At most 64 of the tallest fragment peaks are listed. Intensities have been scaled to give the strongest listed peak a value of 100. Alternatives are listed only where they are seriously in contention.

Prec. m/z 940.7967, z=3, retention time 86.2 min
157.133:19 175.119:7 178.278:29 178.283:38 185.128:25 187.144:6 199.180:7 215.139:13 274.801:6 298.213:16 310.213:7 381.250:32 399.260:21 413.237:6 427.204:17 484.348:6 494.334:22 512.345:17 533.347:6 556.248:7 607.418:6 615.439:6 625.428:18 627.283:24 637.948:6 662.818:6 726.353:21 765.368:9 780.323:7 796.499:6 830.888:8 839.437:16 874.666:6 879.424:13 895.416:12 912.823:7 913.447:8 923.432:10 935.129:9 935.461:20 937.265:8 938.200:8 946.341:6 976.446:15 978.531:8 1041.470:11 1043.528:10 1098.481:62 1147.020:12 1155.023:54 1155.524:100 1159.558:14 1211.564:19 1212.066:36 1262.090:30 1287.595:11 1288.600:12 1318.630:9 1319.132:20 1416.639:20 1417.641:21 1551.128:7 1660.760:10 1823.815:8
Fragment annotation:
175.119	y1
427.204	y3
556.248	y4
627.283	y5
726.353	y6
839.437	y7
1043.528	y9
1287.595	y11
1416.639	y12
765.368	y13++
1660.760	y14
830.888	y14++
976.446	y16++
1098.481	y18++
1155.023	y19++
1211.564	y20++
1262.090	y21++
1318.630	y22++
879.424	y22+++
185.128	b2
298.213	b3
399.260	b4
512.345	b5
625.428	b6
381.250	b4-H2O
494.334	b5-H2O
607.418	b6-H2O
157.133	a2
484.348	a5
935.129	parent-NH3+++
187.144	int LT-CO
215.139	int LT
413.237	int IVAE
935.461	parent-NH3+++ M+1
1155.524	y19++ M+1
1212.066	y20++ M+1
1288.600	y11 M+1
1319.132	y22++ M+1
1417.641	y12 M+1
Candidate: ALLTLIDEYQMLEEDGFIVAEHDR
Probability correct: 99%
Modifications: none
Elemental formula: C125H194N30O42S
Theoretical neutral mass: 2819.3688 Da
Explained intensity: 76%
Bond coverage: 17 of 23
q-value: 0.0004
From protein: Putative rRNA methyltransferase YlbH (ylbH, O34331)
Location: 130-153

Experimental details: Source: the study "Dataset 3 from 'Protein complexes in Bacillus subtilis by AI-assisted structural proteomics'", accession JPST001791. Sample from Bacillus subtilis subsp. subtilis str. 168. Experimental condition: strain: 168; material: cells, soluble proteome; treatment: in-cell crosslinking with DSSO; extract: crosslinked peptides enriched by cation exchange and size exclusion chromatography. Cleavage enzyme: trypsin. For these measurements the instrument was Orbitrap Fusion Lumos.